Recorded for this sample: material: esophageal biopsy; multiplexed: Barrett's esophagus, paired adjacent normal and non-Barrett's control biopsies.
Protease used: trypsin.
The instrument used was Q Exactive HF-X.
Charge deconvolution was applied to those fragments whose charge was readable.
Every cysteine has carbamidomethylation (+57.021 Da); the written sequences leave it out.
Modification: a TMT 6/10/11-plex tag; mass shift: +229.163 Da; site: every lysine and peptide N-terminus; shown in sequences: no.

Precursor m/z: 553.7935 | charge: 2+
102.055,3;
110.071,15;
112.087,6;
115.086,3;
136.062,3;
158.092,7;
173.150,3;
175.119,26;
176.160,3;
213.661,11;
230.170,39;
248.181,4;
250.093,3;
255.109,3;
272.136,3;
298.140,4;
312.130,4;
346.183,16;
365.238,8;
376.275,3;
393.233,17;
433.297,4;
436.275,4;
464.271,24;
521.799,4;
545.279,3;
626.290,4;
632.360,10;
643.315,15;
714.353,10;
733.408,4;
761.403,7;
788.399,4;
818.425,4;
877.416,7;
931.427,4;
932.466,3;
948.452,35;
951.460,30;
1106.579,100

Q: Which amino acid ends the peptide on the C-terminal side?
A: R = arginine.

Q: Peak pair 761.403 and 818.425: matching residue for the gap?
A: The residue matching the gap of 57.022 is glycine (G), residue mass 57.021.

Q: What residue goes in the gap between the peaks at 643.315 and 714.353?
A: The gap equals 71.038 and corresponds to alanine (A), which has a residue mass of 71.037.

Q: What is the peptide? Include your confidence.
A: YAPAEGNR
Confidence: 0.99

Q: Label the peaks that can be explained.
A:
ion	m/z
imm. E	102.055
imm. R-NH3	112.087
y1-NH3	158.092
y1	175.119
intact tag	230.170
y2-NH3	272.136
int. PAE	298.140
y3	346.183
a1	365.238
b1	393.233
a2	436.275
b2	464.271
parent-NH3^2	545.279
y6-NH3	626.290
b4	632.360
y6	643.315
y7	714.353
a5	733.408
b5	761.403
b6	818.425
b7	932.466
parent	1106.579

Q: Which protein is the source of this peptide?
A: E3 ubiquitin-protein ligase UHRF1 (UHRF1, Q96T88), residues 547 to 554.

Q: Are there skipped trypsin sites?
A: None.

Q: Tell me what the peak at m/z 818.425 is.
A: The ion observed at m/z 818.425 is b6. It represents the first 6 residues (YAPAEG), charge 1+.

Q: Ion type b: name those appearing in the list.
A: b1, b2, b4, b5, b6 and b7.